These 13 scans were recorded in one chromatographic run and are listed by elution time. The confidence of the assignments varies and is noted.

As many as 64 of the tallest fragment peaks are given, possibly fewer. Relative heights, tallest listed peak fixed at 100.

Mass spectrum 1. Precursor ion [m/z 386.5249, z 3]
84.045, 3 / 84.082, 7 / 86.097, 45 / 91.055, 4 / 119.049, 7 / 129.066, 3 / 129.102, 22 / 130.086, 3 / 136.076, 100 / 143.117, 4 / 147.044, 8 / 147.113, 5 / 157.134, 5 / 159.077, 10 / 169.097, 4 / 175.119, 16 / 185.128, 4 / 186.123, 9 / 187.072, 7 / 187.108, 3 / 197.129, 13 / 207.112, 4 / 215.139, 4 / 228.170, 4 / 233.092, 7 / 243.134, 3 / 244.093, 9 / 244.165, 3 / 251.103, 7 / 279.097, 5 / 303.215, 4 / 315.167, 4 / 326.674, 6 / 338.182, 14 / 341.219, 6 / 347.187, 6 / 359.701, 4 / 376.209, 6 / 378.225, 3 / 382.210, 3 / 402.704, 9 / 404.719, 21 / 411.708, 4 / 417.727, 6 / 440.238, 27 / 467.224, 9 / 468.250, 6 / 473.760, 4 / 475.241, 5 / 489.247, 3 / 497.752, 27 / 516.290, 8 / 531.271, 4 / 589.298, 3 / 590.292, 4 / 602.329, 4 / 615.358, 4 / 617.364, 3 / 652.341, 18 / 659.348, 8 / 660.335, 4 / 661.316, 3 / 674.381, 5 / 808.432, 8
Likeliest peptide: YDAGVK(cam)EYR (prob. 0.75) / anything else (prob. 0.25)
Precursor neutral mass: 1156.553 Da
Ion assignments: 84.045 -> immonium E-H2O, 129.066 -> internal AG, 136.076 -> immonium Y, 159.077 -> internal DA-CO, 175.119 -> y1, 187.072 -> internal DA, 244.093 -> internal DAG, 251.103 -> a2, 279.097 -> b2, 315.167 -> internal K(cam)E, 326.674 -> y4²⁺, 338.182 -> y2, 376.209 -> y5²⁺, 404.719 -> y6²⁺, 440.238 -> y7²⁺, 467.224 -> y3, 497.752 -> y8²⁺, 652.341 -> y4, 808.432 -> y6

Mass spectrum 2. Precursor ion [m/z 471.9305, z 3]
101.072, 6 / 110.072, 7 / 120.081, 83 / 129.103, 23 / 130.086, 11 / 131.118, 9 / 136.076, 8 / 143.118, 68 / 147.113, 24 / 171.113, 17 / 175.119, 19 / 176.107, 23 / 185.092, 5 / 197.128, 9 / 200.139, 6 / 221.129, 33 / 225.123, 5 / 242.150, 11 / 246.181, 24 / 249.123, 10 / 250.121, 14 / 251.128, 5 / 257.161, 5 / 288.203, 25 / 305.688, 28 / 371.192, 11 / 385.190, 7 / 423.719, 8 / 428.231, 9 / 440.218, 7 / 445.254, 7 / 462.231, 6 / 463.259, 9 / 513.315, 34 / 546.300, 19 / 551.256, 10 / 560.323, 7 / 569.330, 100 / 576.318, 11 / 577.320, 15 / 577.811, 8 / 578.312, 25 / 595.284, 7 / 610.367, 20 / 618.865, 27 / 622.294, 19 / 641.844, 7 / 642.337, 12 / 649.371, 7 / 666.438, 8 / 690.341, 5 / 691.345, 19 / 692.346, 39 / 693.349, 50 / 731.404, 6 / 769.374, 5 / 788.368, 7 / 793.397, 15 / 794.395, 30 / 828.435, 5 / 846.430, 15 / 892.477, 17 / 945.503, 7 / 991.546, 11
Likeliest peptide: IQQVVN(deam)ELRGEK (prob. 0.80) / anything else (prob. 0.20)
Precursor neutral mass: 1412.770 Da
Ion assignments: 101.072 -> immonium Q, 129.103 -> y1-H2O, 130.086 -> y1-NH3, 147.113 -> y1, 225.123 -> b2-NH3, 242.150 -> b2, 423.719 -> y7²⁺, 577.811 -> y10-H2O²⁺, 641.844 -> y11-H2O²⁺, 642.337 -> y11-NH3²⁺, 731.404 -> y6, 846.430 -> y7, 945.503 -> y8

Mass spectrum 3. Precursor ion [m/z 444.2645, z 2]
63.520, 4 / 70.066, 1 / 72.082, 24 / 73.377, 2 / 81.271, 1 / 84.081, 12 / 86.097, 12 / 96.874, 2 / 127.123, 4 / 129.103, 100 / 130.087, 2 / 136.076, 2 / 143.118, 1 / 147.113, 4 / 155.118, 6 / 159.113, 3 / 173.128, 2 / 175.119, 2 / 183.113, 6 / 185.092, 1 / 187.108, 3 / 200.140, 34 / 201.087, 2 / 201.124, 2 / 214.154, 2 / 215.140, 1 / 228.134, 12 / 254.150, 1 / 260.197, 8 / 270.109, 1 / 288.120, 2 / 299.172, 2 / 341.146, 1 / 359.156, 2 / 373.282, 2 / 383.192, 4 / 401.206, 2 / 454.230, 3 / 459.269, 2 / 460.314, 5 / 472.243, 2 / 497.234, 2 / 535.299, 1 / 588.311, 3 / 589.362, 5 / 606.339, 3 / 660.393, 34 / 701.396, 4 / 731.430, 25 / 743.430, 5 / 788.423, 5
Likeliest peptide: (cam)-VAAESILK (prob. 0.85) / anything else (prob. 0.15)
Molecular formula: C39H70N10O13; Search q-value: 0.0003; Precursor neutral mass: 886.514 Da; Order not fixed by the main ion series: none
Ion assignments: 72.082 -> immonium V, 84.081 -> immonium K-NH3, 86.097 -> immonium L/I, 129.103 -> a1, 130.087 -> y1-NH3, 147.113 -> y1, 173.128 -> internal SI-CO, 183.113 -> internal SI-H2O, 200.140 -> a2, 201.087 -> internal AE, 201.124 -> internal SI, 228.134 -> b2, 260.197 -> y2, 270.109 -> internal AES-H2O, 288.120 -> internal AES, 299.172 -> b3, 359.156 -> internal AAES, 373.282 -> y3, 401.206 -> internal AESI, 460.314 -> y4, 497.234 -> b5-H2O, 589.362 -> y5, 660.393 -> y6, 731.430 -> y7

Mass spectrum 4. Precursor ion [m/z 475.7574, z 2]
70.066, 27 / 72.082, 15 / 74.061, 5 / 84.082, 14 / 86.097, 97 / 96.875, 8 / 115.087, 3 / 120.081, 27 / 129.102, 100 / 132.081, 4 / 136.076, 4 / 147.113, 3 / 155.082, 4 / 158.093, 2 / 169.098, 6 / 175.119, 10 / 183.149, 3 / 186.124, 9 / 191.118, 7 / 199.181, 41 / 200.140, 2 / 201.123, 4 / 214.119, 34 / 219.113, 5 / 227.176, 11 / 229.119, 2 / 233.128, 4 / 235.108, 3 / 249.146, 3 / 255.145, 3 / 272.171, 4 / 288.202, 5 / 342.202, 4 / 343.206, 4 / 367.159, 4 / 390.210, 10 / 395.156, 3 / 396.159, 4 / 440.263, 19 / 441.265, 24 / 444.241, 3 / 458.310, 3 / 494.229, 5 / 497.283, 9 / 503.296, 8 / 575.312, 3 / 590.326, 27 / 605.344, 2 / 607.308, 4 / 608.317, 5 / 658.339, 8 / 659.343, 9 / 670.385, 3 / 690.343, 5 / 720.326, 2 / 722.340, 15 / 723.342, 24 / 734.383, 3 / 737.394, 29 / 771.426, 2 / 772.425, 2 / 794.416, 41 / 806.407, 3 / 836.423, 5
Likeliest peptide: LLDLAM(ox)EK at M+2 (prob. 0.30) / anything else (prob. 0.70)
Precursor neutral mass: 949.500 Da (M+2 peak)
Ion assignments: 84.082 -> immonium K-NH3, 86.097 -> immonium L/I, 129.102 -> y1-H2O, 147.113 -> y1, 199.181 -> a2, 227.176 -> b2, 342.202 -> b3, 494.229 -> y4, 607.308 -> y5, 608.317 -> y5 M+1, 658.339 -> y6-CH4SO, 659.343 -> y6-CH4SO M+1, 722.340 -> y6, 723.342 -> y6 M+1, 771.426 -> y7-CH4SO, 772.425 -> y7-CH4SO M+1

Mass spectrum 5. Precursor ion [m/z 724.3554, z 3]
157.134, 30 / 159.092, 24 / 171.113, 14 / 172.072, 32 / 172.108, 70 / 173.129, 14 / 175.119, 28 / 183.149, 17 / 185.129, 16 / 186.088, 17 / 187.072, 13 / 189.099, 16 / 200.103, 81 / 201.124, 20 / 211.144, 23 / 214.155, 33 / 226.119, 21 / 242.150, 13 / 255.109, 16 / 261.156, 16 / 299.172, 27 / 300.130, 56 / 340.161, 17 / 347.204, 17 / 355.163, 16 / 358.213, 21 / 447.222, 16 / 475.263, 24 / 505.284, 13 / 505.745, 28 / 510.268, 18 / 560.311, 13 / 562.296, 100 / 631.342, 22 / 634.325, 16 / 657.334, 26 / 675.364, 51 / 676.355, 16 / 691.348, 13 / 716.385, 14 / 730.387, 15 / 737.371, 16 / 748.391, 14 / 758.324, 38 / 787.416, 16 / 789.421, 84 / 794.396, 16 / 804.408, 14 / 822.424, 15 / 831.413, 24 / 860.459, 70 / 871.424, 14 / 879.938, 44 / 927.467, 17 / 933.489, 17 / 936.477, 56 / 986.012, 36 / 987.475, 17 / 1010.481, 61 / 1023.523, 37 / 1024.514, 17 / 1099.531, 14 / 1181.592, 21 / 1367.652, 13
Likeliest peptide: (cam)-GGQPLFFGEGTYANLSQTAR (prob. 0.70) / anything else (prob. 0.30)
Precursor neutral mass: 2170.044 Da
Ion assignments: 172.072 -> b2, 175.119 -> y1, 299.172 -> internal ANL, 300.130 -> b3, 347.204 -> y3, 358.213 -> internal PLF, 475.263 -> y4, 505.284 -> internal PLFF, 510.268 -> b5, 562.296 -> y5, 657.334 -> b6, 691.348 -> internal PLFFGE, 789.421 -> y7, 804.408 -> b7, 860.459 -> y8, 927.467 -> y17-H2O²⁺, 936.477 -> y17²⁺, 1023.523 -> y9, 1181.592 -> y11, 1367.652 -> y13

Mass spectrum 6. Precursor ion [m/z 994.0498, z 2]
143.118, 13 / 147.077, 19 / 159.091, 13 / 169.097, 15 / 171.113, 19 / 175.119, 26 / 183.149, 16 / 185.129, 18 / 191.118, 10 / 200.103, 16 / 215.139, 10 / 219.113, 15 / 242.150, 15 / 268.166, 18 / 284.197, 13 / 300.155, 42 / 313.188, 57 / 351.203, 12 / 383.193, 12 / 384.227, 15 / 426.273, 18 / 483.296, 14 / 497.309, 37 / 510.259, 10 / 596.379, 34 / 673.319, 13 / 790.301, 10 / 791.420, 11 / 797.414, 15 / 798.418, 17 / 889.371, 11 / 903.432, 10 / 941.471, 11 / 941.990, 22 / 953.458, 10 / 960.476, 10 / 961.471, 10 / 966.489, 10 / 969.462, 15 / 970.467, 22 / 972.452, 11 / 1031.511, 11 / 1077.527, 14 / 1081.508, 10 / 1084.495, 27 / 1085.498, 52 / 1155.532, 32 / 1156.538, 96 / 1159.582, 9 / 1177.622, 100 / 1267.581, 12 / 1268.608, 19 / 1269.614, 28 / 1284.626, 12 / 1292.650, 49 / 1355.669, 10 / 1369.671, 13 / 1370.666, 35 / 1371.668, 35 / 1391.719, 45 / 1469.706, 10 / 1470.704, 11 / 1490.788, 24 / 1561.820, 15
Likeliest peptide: LAQLAVVDPGSFSNVVATAK (prob. 0.90)
Molecular formula: C89H147N23O28; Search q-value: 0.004; Precursor neutral mass: 1986.085 Da; Order not fixed by the main ion series: L1-A2, P9-K20
Ion assignments: 185.129 -> b2, 284.197 -> internal LAV, 313.188 -> b3, 384.227 -> internal AQLA, 426.273 -> b4, 497.309 -> b5, 596.379 -> b6, 1177.622 -> y12, 1292.650 -> y13, 1391.719 -> y14, 1490.788 -> y15, 1561.820 -> y16

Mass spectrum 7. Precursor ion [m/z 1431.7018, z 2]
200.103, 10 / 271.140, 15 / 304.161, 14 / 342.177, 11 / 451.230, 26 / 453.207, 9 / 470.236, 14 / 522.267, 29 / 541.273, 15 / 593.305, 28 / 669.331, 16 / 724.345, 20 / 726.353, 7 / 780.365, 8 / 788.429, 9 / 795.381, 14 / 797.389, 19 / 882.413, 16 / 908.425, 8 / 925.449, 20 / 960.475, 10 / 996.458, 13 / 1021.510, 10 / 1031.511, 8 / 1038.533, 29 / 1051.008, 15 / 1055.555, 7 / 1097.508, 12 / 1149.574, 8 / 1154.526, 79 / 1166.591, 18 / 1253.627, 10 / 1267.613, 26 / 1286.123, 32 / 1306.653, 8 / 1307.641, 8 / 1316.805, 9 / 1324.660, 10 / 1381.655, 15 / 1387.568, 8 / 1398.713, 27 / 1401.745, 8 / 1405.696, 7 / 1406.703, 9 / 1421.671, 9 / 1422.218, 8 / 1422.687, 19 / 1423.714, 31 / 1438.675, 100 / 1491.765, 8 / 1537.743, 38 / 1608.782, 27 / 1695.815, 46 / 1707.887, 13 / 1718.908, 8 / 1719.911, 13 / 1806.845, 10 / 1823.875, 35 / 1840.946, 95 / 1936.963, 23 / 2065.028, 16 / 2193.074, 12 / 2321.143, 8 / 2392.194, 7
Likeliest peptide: AQAAQAQQQLQSAVGNIGTNSAMAAFER at M+1 (prob. 0.99)
Molecular formula: C118H193N39O42S; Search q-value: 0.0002; Precursor neutral mass: 2861.389 Da (M+1 peak); Order not fixed by the main ion series: A1-Q2, E27-R28
Ion assignments: 200.103 -> b2, 271.140 -> b3, 304.161 -> y2, 342.177 -> b4, 451.230 -> y3, 453.207 -> b5-NH3, 470.236 -> b5, 522.267 -> y4, 541.273 -> b6, 593.305 -> y5, 669.331 -> b7, 724.345 -> y6, 780.365 -> b8-NH3, 795.381 -> y7, 797.389 -> b8, 882.413 -> y8, 908.425 -> b9-NH3, 925.449 -> b9, 960.475 -> y19-NH3²⁺, 996.458 -> y9, 1021.510 -> b10-NH3, 1038.533 -> b10, 1097.508 -> y10, 1149.574 -> b11-NH3, 1154.526 -> y11, 1166.591 -> b11, 1253.627 -> b12, 1267.613 -> y12, 1306.653 -> b13-H2O, 1307.641 -> b13-NH3, 1324.660 -> b13, 1381.655 -> y13, 1406.703 -> b14-NH3, 1422.687 -> parent-NH3²⁺, 1438.675 -> y14, 1537.743 -> y15, 1608.782 -> y16, 1695.815 -> y17, 1707.887 -> b17, 1806.845 -> y18-NH3, 1823.875 -> y18, 1936.963 -> y19, 2065.028 -> y20, 2193.074 -> y21, 2321.143 -> y22

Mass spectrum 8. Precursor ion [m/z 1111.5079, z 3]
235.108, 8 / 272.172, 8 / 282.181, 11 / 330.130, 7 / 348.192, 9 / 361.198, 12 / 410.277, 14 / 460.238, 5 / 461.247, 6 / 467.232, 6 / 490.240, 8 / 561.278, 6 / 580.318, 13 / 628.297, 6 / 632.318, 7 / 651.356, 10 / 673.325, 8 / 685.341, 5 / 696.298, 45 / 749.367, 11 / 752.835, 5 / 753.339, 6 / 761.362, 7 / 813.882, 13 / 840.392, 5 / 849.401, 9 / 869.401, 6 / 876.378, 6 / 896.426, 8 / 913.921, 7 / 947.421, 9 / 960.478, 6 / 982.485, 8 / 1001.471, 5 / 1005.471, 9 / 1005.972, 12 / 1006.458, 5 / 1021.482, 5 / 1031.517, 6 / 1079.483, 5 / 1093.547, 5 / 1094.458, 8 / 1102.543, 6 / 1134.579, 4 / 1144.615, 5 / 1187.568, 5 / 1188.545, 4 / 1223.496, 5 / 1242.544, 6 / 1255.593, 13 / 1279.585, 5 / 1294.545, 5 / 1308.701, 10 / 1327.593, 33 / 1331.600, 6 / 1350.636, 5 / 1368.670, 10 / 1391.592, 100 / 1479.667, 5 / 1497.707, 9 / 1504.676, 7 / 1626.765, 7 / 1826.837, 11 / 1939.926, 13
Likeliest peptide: AYIYKN(deam)DLGTDIEEAEIPAEM(ox)ADEAAEWR at M+2 (prob. 0.90)
Molecular formula: C145H216N34O54S; Precursor neutral mass: 3331.502 Da (M+2 peak); Order not fixed by the main ion series: A1-Y2, Y4-D7, G9-D11, W28-R29
Ion assignments: 235.108 -> b2, 282.181 -> internal IPA, 330.130 -> internal EEA, 348.192 -> b3, 361.198 -> y2, 490.240 -> y3, 561.278 -> y4, 628.297 -> b11²⁺, 632.318 -> y5, 696.298 -> y12²⁺, 749.367 -> b13²⁺, 752.835 -> y13²⁺, 753.339 -> y13²⁺ M+1, 761.362 -> y6, 813.882 -> b14²⁺, 840.392 -> b15-H2O²⁺, 849.401 -> b15²⁺, 869.401 -> b7, 876.378 -> y7, 913.921 -> b16²⁺, 947.421 -> y8, 982.485 -> b8, 1094.458 -> y9, 1223.496 -> y10, 1255.593 -> b11, 1294.545 -> y11, 1327.593 -> y12-CH4SO, 1368.670 -> b12, 1391.592 -> y12, 1497.707 -> b13, 1504.676 -> y13, 1626.765 -> b14, 1826.837 -> b16, 1939.926 -> b17

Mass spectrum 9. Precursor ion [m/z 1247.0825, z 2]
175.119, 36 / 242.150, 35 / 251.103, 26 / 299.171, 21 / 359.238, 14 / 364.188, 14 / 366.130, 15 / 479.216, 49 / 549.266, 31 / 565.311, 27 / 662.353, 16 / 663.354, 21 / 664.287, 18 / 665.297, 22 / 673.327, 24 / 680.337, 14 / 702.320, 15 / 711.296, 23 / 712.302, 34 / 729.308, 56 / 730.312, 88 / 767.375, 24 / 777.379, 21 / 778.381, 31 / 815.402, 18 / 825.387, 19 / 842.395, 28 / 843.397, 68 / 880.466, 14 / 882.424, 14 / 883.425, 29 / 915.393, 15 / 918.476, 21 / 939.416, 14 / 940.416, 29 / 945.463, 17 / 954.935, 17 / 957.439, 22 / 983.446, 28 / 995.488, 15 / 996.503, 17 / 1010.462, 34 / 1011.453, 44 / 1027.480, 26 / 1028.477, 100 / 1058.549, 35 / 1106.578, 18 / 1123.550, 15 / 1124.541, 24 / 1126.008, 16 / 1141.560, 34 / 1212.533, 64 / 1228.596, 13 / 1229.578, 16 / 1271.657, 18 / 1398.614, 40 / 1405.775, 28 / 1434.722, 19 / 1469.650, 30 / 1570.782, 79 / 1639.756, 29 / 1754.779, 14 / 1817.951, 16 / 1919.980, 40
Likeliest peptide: IQLGDGPGN(deam)GLAWGC(cam)DLSDQYVR at M+1 (prob. 0.90)
Molecular formula: C107H162N30O37S; Precursor neutral mass: 2492.150 Da (M+1 peak); Order not fixed by the main ion series: I1-Q2, L3-D5, P7-G8, G10-L11, G14-C15, D16-L17, Q20-V22
Ion assignments: 175.119 -> y1, 242.150 -> b2, 299.171 -> internal QLG, 565.311 -> y4, 663.354 -> b7-H2O, 680.337 -> y5, 767.375 -> y6, 954.935 -> y17²⁺, 983.446 -> y18²⁺, 995.488 -> y8, 1126.008 -> y21²⁺, 1212.533 -> y10, 1398.614 -> y11, 1469.650 -> y12, 1639.756 -> y14, 1754.779 -> y15

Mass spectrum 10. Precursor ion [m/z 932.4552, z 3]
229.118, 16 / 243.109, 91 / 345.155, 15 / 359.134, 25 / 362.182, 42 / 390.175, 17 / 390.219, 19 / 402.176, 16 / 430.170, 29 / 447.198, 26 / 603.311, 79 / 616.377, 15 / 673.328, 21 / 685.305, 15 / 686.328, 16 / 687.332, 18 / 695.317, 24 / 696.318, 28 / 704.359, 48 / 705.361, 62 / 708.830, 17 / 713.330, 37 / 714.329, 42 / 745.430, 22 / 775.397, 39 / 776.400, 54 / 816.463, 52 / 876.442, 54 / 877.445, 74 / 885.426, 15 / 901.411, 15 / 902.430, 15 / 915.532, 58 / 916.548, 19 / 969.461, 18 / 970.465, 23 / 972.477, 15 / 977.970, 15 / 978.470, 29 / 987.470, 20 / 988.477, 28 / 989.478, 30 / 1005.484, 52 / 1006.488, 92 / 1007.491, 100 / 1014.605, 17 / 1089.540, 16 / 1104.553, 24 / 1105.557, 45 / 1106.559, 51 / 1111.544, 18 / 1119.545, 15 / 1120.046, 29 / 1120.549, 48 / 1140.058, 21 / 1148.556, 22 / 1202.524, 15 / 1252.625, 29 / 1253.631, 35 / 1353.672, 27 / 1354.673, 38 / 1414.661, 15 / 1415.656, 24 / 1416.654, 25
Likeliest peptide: LDIKN(deam)STEYDQSAEDAVVAELISQR (prob. 0.65) / LDIKNSTEYDQ(deam)SAEDAVVAELISQR (prob. 0.05) / anything else (prob. 0.30)
Precursor neutral mass: 2794.344 Da
Ion assignments, assuming the first: 229.118 -> b2, 390.219 -> y3, 616.377 -> y5, 745.430 -> y6, 816.463 -> y7, 885.426 -> b8-NH3, 902.430 -> b8, 915.532 -> y8, 1014.605 -> y9

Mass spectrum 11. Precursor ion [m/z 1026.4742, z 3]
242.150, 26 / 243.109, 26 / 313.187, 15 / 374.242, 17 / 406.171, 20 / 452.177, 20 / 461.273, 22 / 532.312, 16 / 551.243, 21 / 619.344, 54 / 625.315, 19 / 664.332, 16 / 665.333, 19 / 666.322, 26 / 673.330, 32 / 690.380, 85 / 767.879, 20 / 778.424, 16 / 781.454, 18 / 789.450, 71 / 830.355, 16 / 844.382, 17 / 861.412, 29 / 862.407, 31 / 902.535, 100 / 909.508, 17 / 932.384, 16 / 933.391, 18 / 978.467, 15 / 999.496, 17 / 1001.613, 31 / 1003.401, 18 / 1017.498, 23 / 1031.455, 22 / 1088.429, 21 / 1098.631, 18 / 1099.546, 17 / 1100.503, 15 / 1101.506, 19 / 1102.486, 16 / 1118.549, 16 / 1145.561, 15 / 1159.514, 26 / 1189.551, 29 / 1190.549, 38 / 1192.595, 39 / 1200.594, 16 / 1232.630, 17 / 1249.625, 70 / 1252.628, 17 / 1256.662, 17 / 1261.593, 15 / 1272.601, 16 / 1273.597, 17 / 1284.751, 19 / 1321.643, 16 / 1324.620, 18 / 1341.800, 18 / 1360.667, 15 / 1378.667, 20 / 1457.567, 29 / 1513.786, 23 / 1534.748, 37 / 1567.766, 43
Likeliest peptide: IAQSAEDDEEDDASSGDGPWVLVASASGLGK at M+1 (prob. 0.90)
Molecular formula: C128H198N34O54; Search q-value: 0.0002; Precursor neutral mass: 3076.401 Da (M+1 peak); Order not fixed by the main ion series: I1-Q3, S4-D8, D11-G18, P19-W20, G28-K31
Ion assignments: 313.187 -> b3, 374.242 -> y4, 461.273 -> y5, 532.312 -> y6, 619.344 -> y7, 690.380 -> y8, 789.450 -> y9, 830.355 -> b8, 902.535 -> y10, 1001.613 -> y11, 1088.429 -> b10, 1284.751 -> y13

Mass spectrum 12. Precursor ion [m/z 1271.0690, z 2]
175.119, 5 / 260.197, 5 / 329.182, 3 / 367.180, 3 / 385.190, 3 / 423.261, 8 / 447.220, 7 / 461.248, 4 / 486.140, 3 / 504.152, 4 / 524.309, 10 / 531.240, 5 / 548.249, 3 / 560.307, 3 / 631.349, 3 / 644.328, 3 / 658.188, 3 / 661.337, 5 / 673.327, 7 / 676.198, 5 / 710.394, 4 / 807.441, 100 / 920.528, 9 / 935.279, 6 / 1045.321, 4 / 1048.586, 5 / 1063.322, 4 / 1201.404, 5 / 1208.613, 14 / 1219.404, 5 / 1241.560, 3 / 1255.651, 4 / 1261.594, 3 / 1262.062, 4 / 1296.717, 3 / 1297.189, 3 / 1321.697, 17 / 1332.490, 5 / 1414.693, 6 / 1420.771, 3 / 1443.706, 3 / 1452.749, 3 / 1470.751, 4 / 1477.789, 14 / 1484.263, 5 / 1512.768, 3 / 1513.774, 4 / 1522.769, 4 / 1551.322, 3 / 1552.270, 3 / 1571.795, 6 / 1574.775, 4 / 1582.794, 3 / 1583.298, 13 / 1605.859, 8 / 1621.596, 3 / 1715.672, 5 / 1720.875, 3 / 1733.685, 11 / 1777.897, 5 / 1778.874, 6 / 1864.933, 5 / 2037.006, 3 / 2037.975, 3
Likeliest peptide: GGC(cam)GGDGDSGDGAGVLC(cam)QIPWTYLK at M+1 (prob. 0.99)
Molecular formula: C107H162N30O38S2; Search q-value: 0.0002; Precursor neutral mass: 2540.123 Da (M+1 peak); Order not fixed by the main ion series: G1-D6, G7-D8, G12-A13, L24-K25
Ion assignments: 260.197 -> y2, 385.190 -> internal PWT, 423.261 -> y3, 486.140 -> b6-H2O, 504.152 -> b6, 524.309 -> y4, 548.249 -> internal PWTY, 658.188 -> b8-H2O, 661.337 -> internal PWTYL, 676.198 -> b8, 710.394 -> y5, 807.441 -> y6, 920.528 -> y7, 935.279 -> b11, 1045.321 -> b13-H2O, 1048.586 -> y8, 1208.613 -> y9, 1262.062 -> parent-NH3²⁺, 1321.697 -> y10, 1420.771 -> y11, 1477.789 -> y12, 1605.859 -> y14, 1715.672 -> b19-H2O, 1720.875 -> y15, 1733.685 -> b19, 1777.897 -> y16, 1864.933 -> y17

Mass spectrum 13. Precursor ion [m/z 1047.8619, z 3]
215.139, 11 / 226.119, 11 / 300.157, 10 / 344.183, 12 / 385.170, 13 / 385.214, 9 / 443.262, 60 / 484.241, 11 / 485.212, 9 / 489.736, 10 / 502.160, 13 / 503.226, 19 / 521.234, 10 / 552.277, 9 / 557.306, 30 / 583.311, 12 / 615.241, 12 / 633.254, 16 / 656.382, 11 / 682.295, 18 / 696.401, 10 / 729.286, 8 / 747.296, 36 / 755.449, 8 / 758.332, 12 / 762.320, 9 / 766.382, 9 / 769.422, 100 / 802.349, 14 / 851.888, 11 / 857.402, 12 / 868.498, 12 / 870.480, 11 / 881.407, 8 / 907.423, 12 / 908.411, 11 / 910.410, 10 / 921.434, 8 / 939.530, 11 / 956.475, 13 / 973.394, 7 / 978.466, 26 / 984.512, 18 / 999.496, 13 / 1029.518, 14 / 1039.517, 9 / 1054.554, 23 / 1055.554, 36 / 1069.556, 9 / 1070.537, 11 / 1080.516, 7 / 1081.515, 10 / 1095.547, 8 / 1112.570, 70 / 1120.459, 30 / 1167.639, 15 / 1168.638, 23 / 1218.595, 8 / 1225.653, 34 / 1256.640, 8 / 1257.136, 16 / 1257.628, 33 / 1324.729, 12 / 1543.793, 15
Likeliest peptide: EM(ox)DQINPEFPATDVVLVLGANDVVNPQAK at M+2 (prob. 0.99)
Molecular formula: C137H219N35O47S; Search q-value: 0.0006; Precursor neutral mass: 3140.564 Da (M+2 peak); Order not fixed by the main ion series: E1-I5, P7-E8, P10-L16, P26-K29
Ion assignments: 385.170 -> internal PATD, 443.262 -> y4, 484.241 -> y9-NH3²⁺, 502.160 -> b4-H2O, 557.306 -> y5, 583.311 -> internal PATDVV, 615.241 -> b5-H2O, 633.254 -> b5, 656.382 -> y6, 729.286 -> b6-H2O, 747.296 -> b6, 755.449 -> y7, 870.480 -> y8, 973.394 -> b8, 984.512 -> y9, 1055.554 -> y10, 1095.547 -> y11-NH3, 1112.570 -> y11, 1120.459 -> b9, 1225.653 -> y12, 1324.729 -> y13

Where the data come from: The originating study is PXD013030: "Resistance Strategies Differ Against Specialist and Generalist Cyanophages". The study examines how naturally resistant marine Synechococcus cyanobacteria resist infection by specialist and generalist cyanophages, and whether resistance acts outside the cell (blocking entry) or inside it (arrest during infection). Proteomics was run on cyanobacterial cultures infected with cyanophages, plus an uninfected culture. Proteins extracted in 2% SDC with sonication, reduced, alkylated and digested twice with trypsin, desalted on C18 tips; label-free reverse-phase nanoLC (180 min gradient) on a Q Exactive Plus, positive mode, top-10 HCD. Experimental condition: organism: Synechococcus; treatment: cyanophage infection. Enzymatic digestion was performed using trypsin. Fragmentation: HCD.